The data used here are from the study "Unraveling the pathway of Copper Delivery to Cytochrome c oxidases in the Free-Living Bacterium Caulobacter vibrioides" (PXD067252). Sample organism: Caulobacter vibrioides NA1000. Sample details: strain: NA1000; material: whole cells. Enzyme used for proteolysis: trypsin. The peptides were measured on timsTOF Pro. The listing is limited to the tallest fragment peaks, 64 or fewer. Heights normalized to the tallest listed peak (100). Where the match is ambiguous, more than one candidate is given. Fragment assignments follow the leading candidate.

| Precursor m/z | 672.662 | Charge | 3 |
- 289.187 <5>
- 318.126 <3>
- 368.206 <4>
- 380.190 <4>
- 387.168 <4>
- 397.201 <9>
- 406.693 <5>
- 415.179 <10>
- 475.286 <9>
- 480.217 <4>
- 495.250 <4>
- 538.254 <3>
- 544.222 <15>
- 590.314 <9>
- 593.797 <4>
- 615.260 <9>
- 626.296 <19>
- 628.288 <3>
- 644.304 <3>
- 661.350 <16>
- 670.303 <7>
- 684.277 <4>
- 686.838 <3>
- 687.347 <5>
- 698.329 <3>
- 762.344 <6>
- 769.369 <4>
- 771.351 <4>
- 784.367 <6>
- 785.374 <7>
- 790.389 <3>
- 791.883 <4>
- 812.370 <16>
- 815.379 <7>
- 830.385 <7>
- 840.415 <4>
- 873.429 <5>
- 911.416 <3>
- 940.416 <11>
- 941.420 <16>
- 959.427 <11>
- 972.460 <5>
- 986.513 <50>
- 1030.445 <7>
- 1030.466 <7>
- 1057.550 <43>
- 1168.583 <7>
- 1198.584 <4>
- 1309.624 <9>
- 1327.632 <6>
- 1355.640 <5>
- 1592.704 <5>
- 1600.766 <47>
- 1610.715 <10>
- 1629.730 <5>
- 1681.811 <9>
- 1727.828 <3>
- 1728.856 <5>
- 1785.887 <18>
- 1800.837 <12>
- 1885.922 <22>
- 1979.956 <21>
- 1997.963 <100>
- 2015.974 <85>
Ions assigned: y3 +AAK 289.19, y5 +SV 475.29, y6 +D 590.31, y7 +A 661.35, y8 +E 790.39, y9 +T[-18.0106] 873.43, y10 +L 986.51, y11 +A 1057.55, y12 2+ +E 593.80, y13 2+ +W 686.84, y15 +PM 1600.77, y16 +K 1728.86, y17 +G 1785.89, b6 644.30, b7 +W 830.39, b8 +E 959.43, b8 2+ 480.22, b9 +A 1030.47, b12 +LT[-18.0106]E 1355.64, b14 2+ +AD 771.35, y12-H2O 1168.58, y15-H2O 2+ 791.88, b5-H2O 495.25, b6-H2O 626.30, b7-H2O 812.37, b7-H2O 2+ 406.69, b8-H2O 941.42, b14-H2O 2+ 762.34, b15-H2O 1610.72, a12 1327.63, prec 2015.97, int. MW 318.13, int. WEA 387.17, int. PMW 415.18, int. PMWE 544.22, int. PMWEA 615.26
Potential peptides:
1. ETGKPMWEALT[-18.0106]EADSVAAK (confidence 0.85)
2. something else (confidence 0.15)
Mods: dehydration on T11
Formula: C88H138N22O30S
Calculated monoisotopic mass: 2014.9670 Da
Explained intensity: 63%
Backbone bonds with an ion: 13 of 18
Protein's organism: Caulobacter vibrioides
Observed mass: 2014.964 Da
Order taken from the database: E1-T2, P5-M6, S15-V16, A17-K19